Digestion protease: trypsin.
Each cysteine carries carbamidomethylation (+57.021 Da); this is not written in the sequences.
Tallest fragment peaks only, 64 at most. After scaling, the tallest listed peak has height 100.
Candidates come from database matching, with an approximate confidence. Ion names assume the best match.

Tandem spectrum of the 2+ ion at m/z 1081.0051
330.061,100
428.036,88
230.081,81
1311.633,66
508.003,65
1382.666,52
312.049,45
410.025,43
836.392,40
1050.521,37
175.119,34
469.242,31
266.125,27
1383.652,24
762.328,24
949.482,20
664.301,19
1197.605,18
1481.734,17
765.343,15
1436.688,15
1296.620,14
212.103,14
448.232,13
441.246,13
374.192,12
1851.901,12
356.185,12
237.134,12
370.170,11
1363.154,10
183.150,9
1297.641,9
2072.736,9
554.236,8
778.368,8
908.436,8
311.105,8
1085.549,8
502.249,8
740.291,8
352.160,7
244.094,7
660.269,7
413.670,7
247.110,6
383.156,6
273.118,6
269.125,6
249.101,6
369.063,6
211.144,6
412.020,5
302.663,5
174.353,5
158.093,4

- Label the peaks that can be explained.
  - y1, 175.119
- y3, 448.232
- y5, 664.301
- y6, 765.343
- y7, 836.392
- y8, 949.482
- y9, 1050.521
- y10, 1197.605
- y11, 1311.633
- y12, 1382.666
- y13, 1481.734
- b2, 311.105
- y1-NH3, 158.093
- b2-CH4SO, 247.110
- internal SGGA, 273.118
- internal PSGGA, 370.170
- internal PSGGAV, 469.242

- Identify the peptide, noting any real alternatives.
  YM[Oxidation]PSGGAVANFTLATSESWR [99%]